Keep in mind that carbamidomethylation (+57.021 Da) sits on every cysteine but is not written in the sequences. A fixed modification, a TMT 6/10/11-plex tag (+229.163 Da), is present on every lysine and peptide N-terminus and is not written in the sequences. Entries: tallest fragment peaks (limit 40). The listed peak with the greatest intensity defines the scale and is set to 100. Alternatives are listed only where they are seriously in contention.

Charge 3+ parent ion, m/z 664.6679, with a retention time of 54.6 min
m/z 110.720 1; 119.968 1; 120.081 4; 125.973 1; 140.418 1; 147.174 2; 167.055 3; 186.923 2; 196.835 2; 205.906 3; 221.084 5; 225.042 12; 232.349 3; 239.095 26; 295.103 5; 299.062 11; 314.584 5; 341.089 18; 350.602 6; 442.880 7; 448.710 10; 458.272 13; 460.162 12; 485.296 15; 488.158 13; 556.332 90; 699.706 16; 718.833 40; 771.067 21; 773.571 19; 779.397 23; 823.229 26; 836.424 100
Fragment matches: 458.272 is y4 | 779.397 is y7 | 836.424 is y8 | 718.833 is y12^2 | 485.296 is b3 | 556.332 is b4 | 341.089 is internal-PY[Phospho] | 488.158 is internal-PY[Phospho]F | 120.081 is imm. F
Candidates: {"SPAAPY[Phospho]FLGSSFSPVR": "90%"}
Chemical formula: C87[13C]4H136N20[15N]O27P
Monoisotopic mass: 1990.9757 Da
Precursor mass error: +3.1 ppm
Share of listed intensity explained: 61%
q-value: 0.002
Precursor neutral mass: 1990.982 Da

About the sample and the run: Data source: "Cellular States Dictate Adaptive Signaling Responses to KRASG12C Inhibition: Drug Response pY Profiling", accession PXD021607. The analysed material came from Homo sapiens. The study asks how KRAS G12C mutant lung cancer cell lines adapt their signaling after short-term treatment with the covalent KRAS G12C inhibitor ARS-1620. Phosphotyrosine peptides from untreated and treated cell lines were enriched, TMT-multiplexed and profiled to compare signaling between epithelial and mesenchymal subtypes. The proteins had been digested by trypsin. Tandem mass spectra were obtained on Q Exactive.